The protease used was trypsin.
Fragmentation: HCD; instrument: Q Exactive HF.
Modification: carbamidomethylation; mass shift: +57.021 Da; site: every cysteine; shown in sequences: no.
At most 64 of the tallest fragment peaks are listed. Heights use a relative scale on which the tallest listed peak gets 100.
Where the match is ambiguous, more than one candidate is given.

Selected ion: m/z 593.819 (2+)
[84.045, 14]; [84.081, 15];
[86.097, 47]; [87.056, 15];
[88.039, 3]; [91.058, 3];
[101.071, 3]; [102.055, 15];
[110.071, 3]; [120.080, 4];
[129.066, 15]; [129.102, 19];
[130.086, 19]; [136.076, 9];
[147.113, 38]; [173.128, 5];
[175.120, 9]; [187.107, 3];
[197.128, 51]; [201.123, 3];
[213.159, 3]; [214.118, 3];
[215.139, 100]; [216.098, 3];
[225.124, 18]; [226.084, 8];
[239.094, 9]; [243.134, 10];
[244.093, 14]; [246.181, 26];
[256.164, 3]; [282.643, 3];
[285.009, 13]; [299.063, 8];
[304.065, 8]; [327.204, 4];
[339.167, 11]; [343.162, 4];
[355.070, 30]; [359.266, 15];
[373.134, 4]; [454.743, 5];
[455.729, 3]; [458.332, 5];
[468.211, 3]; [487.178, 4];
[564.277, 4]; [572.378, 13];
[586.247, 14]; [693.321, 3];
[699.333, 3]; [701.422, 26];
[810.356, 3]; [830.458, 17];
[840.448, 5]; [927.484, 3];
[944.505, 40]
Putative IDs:
* EINEENVIVK (99%)
Mods: none
Molecular formula: C51H87N13O19
Monoisotopic mass: 1185.6241 Da
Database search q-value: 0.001
Neutral mass: 1185.623 Da
Fragment ions:
  147.113 y1
  246.181 y2
  359.266 y3
  458.332 y4
  572.378 y5
  701.422 y6
  830.458 y7
  944.505 y8
  243.134 b2
  129.102 y1-H2O
  130.086 y1-NH3
  927.484 y8-NH3
  225.124 b2-H2O
  339.167 b3-H2O
  468.211 b4-H2O
  810.356 b7-H2O
  102.055 a1
  215.139 a2
  213.159 internal VI
  214.118 internal NV
  216.098 internal NE-CO
  226.084 internal NE-H2O
  244.093 internal NE
  327.204 internal NVI
  343.162 internal ENV
  373.134 internal NEE
  487.178 internal NEEN
  84.045 imm E-H2O
  84.081 imm K-NH3
  86.097 imm L/I
  87.056 imm N